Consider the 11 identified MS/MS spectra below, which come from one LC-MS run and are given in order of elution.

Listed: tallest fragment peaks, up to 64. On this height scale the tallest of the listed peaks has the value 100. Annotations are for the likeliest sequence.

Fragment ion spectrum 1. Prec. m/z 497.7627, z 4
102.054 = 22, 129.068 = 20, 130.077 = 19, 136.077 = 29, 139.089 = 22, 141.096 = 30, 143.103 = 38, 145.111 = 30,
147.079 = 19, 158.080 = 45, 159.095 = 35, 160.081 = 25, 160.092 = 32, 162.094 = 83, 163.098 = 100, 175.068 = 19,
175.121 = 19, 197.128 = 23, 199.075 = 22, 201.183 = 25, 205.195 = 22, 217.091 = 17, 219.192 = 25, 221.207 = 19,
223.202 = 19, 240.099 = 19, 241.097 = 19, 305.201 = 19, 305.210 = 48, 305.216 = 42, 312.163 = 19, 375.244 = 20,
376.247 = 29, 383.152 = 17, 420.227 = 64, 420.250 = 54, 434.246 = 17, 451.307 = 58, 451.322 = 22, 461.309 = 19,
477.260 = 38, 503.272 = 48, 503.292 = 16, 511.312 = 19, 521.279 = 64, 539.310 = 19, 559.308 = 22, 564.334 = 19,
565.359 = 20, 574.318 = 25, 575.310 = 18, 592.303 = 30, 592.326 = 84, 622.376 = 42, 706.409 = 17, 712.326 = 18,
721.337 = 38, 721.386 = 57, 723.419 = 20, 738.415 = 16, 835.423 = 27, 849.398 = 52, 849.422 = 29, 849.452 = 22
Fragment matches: 451.32 [y1+ +K[iTRAQ8plex]], 565.36 [y2+ +N], 622.38 [y3+ +G], 723.42 [y4+ +T], 521.28 [b2+ +[iTRAQ8plex]-DT], 592.33 [b3+ +A], 849.42 [b5+ +EQ], 706.41 [y4-NH3+], 503.27 [b2-H2O+], 574.32 [b3-H2O+], 564.33 [a3+], 102.05 [immonium E], 305.21 [cleaved tag]
Matches:
#1 [iTRAQ8plex]-DTAEQISSETGNK[iTRAQ8plex] (0.99)

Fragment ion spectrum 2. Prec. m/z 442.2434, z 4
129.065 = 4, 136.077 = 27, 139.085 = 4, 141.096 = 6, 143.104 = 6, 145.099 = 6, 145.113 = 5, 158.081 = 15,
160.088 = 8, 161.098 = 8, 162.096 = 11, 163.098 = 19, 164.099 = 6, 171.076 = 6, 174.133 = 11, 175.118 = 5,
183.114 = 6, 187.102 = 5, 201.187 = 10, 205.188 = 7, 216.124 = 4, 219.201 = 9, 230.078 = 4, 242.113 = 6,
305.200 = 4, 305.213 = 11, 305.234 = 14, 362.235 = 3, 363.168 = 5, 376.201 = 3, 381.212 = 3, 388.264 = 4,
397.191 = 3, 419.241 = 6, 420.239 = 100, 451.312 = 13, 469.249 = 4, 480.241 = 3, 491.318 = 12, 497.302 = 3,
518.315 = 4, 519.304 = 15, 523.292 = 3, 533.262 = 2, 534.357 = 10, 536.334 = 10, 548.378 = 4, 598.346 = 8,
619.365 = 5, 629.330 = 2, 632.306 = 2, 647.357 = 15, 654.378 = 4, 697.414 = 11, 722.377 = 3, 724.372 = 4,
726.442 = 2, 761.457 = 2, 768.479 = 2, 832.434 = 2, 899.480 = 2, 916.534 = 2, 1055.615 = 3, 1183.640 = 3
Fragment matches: 451.31 [y1+ +K[iTRAQ8plex]], 598.35 [y2+ +M[Oxidation]], 381.21 [y3++ +Y], 832.43 [y4+ +A], 420.24 [b1+ +[iTRAQ8plex]-D], 519.30 [b2+ +V], 647.36 [b3+ +Q], 697.41 [y3-CH4SO+], 491.32 [a2+], 619.37 [a3+], 136.08 [immonium Y]
Matches:
#1 [iTRAQ8plex]-DVQVSTAYM[Oxidation]K[iTRAQ8plex] (0.98)

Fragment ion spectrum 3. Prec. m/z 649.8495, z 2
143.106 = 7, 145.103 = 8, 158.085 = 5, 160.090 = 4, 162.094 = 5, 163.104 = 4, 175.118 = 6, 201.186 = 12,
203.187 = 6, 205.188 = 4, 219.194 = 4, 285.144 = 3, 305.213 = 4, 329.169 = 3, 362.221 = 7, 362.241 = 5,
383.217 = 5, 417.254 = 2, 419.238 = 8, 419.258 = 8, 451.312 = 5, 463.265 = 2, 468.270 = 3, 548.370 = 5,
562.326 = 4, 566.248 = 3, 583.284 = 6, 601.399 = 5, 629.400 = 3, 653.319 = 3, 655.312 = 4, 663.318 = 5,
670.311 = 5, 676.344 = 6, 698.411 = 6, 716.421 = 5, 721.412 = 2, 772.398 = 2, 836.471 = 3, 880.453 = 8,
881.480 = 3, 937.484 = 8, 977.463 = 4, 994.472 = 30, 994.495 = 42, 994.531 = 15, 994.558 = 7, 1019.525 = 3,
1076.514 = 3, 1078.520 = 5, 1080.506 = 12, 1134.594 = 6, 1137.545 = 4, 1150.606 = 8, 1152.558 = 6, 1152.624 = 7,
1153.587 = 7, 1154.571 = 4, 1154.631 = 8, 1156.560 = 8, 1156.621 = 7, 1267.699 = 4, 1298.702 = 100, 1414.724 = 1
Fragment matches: 175.12 [y1+ +R], 583.28 [y5+], 670.31 [y6+ +S], 880.45 [y8+ +PI], 937.48 [y9+ +G], 419.26 [b2+ +[iTRAQ8plex]-GG], 629.40 [b4+ +PI], 716.42 [b5+ +S], 566.25 [y5-NH3+], 698.41 [b5-H2O+], 601.40 [a4+], 1298.70 [prec+], 305.21 [cleaved tag]
Matches:
#1 [iTRAQ8plex]-GGPISFSSSR (0.90)

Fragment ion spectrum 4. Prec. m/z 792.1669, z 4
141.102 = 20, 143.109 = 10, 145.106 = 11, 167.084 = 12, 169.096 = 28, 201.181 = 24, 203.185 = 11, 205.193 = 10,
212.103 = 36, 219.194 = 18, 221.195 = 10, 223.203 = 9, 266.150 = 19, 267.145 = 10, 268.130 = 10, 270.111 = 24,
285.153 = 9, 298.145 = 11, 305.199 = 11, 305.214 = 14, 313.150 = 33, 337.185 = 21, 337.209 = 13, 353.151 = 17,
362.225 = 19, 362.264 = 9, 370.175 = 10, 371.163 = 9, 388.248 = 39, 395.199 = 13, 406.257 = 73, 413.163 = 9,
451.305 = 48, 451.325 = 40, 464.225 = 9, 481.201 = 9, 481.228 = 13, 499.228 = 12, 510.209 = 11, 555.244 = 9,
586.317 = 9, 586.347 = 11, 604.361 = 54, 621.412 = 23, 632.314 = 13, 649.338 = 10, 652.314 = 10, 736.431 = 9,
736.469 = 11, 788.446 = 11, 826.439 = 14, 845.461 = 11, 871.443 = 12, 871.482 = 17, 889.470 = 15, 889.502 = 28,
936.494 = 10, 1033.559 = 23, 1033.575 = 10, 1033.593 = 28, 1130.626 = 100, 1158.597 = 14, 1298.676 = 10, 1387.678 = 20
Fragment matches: 451.33 [y1+ +K[iTRAQ8plex]], 621.41 [y3+ +GI], 1033.58 [y7+], 1130.63 [y8+ +P], 406.26 [b1+ +[iTRAQ8plex]-T], 604.36 [b3+ +PT], 788.45 [b5+ +PS], 889.50 [b6+ +T], 1158.60 [b9+ +PGD], 1387.68 [b11+ +TQ], 586.35 [b3-H2O+], 871.48 [b6-H2O+], 266.15 [internal PAP], 313.15 [internal PNT], 337.19 [internal PAPA], 413.16 [internal PAED]
Matches:
#1 [iTRAQ8plex]-TPTPSTPGDTQPNTPAPAPPAEDGIK[iTRAQ8plex] (0.90)

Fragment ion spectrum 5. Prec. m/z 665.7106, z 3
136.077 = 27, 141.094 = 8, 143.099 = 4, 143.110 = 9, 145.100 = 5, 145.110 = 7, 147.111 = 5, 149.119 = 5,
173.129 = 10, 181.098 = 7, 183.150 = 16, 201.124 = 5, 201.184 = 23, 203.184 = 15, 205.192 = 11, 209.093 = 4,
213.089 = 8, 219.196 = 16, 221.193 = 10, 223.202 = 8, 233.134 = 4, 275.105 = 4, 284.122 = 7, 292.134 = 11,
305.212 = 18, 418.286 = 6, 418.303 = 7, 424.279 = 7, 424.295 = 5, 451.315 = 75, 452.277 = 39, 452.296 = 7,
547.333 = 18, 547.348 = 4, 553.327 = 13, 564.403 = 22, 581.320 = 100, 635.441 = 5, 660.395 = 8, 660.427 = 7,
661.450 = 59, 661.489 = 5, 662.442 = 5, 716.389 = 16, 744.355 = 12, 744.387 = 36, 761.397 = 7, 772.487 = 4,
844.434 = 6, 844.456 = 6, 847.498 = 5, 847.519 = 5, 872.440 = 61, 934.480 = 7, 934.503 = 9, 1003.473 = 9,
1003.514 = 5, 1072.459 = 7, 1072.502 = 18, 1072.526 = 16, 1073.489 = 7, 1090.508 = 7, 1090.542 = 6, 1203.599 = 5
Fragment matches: 451.32 [y1+ +K[iTRAQ8plex]], 564.40 [y2+ +L], 635.44 [y3+ +A], 847.52 [y5+ +PD], 418.30 [b1+ +[iTRAQ8plex]-L], 547.33 [b2+ +E], 660.43 [b3+ +I], 934.50 [b5+ +C[Carbamidomethyl]N], 716.39 [y10-NH3++], 305.21 [cleaved tag]
Matches:
#1 [iTRAQ8plex]-LEIC[Carbamidomethyl]NLTPDALK[iTRAQ8plex] (0.99)

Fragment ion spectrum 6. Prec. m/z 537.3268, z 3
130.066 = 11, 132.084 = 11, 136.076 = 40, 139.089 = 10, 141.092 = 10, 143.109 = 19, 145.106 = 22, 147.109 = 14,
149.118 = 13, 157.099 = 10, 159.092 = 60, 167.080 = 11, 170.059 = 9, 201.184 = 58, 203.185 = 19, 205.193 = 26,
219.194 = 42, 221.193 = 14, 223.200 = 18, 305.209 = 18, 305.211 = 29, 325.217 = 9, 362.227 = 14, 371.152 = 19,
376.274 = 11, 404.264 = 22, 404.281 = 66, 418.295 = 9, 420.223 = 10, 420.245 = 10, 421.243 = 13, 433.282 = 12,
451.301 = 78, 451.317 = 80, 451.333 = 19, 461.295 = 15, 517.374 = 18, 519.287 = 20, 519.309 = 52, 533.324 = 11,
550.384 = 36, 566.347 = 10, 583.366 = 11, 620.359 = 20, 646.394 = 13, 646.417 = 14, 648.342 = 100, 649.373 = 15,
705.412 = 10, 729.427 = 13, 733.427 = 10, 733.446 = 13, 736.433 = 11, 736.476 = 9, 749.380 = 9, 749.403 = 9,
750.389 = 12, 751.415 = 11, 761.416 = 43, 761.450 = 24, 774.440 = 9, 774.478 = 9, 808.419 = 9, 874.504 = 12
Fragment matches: 451.32 [y1+ +K[iTRAQ8plex]], 550.38 [y2+ +V], 736.48 [y3+ +W], 404.28 [b1+ +[iTRAQ8plex]-V], 519.31 [b2+ +D], 648.34 [b3+ +E], 874.50 [b5+ +II], 620.36 [a3+], 159.09 [immonium W], 305.21 [cleaved tag]
Matches:
#1 [iTRAQ8plex]-VDEIIWVK[iTRAQ8plex] (0.98)

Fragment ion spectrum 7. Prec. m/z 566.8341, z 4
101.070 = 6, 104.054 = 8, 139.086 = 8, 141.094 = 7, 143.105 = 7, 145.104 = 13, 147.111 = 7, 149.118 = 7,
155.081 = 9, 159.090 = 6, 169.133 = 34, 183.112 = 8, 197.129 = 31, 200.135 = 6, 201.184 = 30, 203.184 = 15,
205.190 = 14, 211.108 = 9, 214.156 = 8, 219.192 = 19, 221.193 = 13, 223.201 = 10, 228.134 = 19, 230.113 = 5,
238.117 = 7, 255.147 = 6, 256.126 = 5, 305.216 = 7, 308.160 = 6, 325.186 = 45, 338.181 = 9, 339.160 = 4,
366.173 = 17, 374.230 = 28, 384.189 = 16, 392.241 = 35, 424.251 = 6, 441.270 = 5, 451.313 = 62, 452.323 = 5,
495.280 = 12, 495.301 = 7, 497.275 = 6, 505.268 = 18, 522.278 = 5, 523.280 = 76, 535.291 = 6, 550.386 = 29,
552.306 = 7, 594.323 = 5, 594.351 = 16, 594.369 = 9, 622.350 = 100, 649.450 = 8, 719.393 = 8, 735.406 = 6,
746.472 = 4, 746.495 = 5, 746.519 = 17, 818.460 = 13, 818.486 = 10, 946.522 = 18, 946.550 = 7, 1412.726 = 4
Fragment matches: 451.31 [y1+ +K[iTRAQ8plex]], 550.39 [y2+ +V], 649.45 [y3+ +V], 746.52 [y4+ +P], 392.24 [b1+ +[iTRAQ8plex]-S], 523.28 [b2+ +M], 622.35 [b3+ +V], 719.39 [b4+ +P], 818.49 [b5+ +V], 946.52 [b6+ +Q], 505.27 [b2-H2O+], 495.28 [a2+], 594.35 [a3+], 169.13 [internal VP-CO], 197.13 [internal VP], 228.13 [internal VQ], 325.19 [internal PVQ], 424.25 [internal VPVQ], 552.31 [internal PVQVQ], 101.07 [immonium Q], 104.05 [immonium M]
Matches:
#1 [iTRAQ8plex]-SMVPVQVQLTMPVVK[iTRAQ8plex] (0.99)

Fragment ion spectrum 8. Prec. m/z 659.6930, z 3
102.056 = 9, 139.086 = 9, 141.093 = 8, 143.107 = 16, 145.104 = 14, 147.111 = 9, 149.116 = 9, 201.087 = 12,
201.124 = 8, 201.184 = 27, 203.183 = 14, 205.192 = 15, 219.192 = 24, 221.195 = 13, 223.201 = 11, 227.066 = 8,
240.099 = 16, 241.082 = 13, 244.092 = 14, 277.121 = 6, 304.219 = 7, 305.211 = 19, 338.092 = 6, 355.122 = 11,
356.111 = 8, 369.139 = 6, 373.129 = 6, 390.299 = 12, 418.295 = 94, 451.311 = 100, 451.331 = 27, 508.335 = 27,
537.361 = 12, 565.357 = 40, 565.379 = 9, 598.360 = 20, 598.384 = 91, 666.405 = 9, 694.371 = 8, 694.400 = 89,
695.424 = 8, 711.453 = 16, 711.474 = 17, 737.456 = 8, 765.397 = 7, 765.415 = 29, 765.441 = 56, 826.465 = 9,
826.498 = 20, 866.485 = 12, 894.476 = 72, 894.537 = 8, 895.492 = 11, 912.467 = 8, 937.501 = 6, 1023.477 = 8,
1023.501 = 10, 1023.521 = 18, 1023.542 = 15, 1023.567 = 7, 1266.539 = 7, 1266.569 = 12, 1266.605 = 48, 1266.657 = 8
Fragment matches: 451.31 [y1+ +K[iTRAQ8plex]], 598.38 [y2+ +F], 711.47 [y3+ +L], 826.50 [y4+ +D], 418.30 [b1+ +[iTRAQ8plex]-L], 565.36 [b2+ +F], 694.40 [b3+ +E], 765.44 [b4+ +A], 894.48 [b5+ +E], 1023.52 [b6+ +E], 1266.61 [b8+ +QD], 1266.66 [y8-NH3+], 390.30 [a1+], 537.36 [a2+], 666.41 [a3+], 866.49 [a5+], 244.09 [internal QD], 355.12 [internal EQD-H2O], 373.13 [internal EQD], 305.21 [cleaved tag]
Matches:
#1 [iTRAQ8plex]-LFEAEEQDLFK[iTRAQ8plex] (0.99)

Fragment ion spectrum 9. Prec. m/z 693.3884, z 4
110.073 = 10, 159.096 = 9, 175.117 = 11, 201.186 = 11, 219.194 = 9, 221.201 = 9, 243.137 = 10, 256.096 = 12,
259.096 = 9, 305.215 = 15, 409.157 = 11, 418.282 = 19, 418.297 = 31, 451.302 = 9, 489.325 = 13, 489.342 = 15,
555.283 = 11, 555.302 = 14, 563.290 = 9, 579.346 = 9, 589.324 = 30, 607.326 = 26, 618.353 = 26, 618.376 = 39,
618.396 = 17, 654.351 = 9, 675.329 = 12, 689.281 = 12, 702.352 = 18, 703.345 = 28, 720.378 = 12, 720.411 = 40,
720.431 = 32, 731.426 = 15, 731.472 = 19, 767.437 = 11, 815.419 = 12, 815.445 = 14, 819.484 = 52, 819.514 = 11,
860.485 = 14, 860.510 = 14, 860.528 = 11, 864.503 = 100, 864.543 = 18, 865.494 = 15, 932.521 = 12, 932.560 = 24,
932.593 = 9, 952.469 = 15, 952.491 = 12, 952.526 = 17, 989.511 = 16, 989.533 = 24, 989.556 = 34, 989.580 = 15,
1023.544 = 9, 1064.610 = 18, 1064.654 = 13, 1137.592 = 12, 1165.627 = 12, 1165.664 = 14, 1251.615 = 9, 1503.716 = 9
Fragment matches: 175.12 [y1+ +R], 555.30 [y5+], 654.35 [y6+ +V], 767.44 [y7+ +L], 864.50 [y8+ +P], 1064.61 [y10+ +TV], 1165.66 [y11+ +T], 607.33 [b4+], 720.41 [b5+ +L], 819.48 [b6+ +V], 932.56 [b7+ +L], 589.32 [b4-H2O+], 110.07 [immonium H]
Matches:
#1 [iTRAQ8plex]-SGGTLVLVGLGSEMTTVPLVHAATR (0.90)

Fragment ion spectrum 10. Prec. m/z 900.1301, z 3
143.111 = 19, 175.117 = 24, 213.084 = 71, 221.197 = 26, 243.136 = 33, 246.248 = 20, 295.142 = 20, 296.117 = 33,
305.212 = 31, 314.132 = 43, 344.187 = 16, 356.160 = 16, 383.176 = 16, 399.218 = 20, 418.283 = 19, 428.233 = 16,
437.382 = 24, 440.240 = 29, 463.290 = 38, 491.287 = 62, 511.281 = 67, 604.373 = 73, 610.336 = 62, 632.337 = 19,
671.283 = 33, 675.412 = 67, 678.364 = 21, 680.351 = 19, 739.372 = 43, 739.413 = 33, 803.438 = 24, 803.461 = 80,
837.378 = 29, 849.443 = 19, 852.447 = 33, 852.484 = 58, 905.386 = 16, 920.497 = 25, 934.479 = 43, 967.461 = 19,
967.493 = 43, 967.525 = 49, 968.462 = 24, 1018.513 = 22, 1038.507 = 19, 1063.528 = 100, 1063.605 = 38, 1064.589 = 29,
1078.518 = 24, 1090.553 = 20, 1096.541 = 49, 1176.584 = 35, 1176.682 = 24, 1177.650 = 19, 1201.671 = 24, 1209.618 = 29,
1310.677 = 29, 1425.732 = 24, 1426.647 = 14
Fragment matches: 175.12 [y1+ +R], 440.24 [y3+ +QH], 511.28 [y4+ +A], 610.34 [y5+ +V], 739.37 [y6+ +E], 852.48 [y7+ +L], 967.49 [y8+ +D], 1096.54 [y9+ +E], 1209.62 [y10+ +L], 1310.68 [y11+ +T], 491.29 [b1+ +[iTRAQ8plex]-W], 604.37 [b2+ +L], 675.41 [b3+ +A], 803.46 [b4+ +Q], 1078.52 [y9-H2O+], 463.29 [a1+], 314.13 [internal PDT], 671.28 [internal PDTLED], 305.21 [cleaved tag]
Matches:
#1 [iTRAQ8plex]-WLAQMEIPDTLEDLEVAQHR (0.99)

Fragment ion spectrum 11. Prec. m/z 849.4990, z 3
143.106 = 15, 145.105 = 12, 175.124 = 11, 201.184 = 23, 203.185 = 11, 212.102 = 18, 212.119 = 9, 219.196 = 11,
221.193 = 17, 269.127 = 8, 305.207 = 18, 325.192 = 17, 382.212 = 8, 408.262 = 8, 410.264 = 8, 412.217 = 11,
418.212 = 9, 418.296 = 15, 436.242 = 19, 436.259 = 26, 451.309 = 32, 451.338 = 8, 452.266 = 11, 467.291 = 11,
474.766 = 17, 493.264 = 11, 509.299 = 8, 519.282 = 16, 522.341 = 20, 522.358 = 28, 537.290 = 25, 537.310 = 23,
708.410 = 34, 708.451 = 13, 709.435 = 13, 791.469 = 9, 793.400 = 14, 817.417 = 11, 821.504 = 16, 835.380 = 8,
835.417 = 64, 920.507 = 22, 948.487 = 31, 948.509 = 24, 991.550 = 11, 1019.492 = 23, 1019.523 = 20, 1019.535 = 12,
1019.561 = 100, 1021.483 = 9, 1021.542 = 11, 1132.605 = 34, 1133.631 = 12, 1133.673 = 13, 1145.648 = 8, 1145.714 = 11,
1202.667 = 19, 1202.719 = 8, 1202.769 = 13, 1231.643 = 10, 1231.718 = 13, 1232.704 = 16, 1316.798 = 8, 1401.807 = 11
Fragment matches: 522.36 [y2+ +AK[iTRAQ8plex]], 708.45 [y3+ +W], 821.50 [y4+ +L], 1145.71 [y7+ +PNL], 1202.72 [y8+ +G], 436.26 [b1+ +[iTRAQ8plex]-M], 537.31 [b2+ +T], 835.42 [b5+ +PSN], 948.51 [b6+ +I], 1019.56 [b7+ +A], 1231.72 [b9+ +IV], 1401.81 [b11+ +LG], 519.28 [b2-H2O+], 817.42 [b5-H2O+], 408.26 [a1+], 509.30 [a2+], 269.13 [internal GPN], 382.21 [internal LGPN]
Matches:
#1 [iTRAQ8plex]-MTPSNIAIVLGPNLLWAK[iTRAQ8plex] (0.99)

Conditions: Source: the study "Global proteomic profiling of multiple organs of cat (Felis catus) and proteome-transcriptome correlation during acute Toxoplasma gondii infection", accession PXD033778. The sample originates from Felis catus. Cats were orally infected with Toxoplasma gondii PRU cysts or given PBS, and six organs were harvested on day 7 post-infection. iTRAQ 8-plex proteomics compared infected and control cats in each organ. Sample details: time: 7 days post-infection. Cleavage enzyme: trypsin. Instrument used: TripleTOF 5600.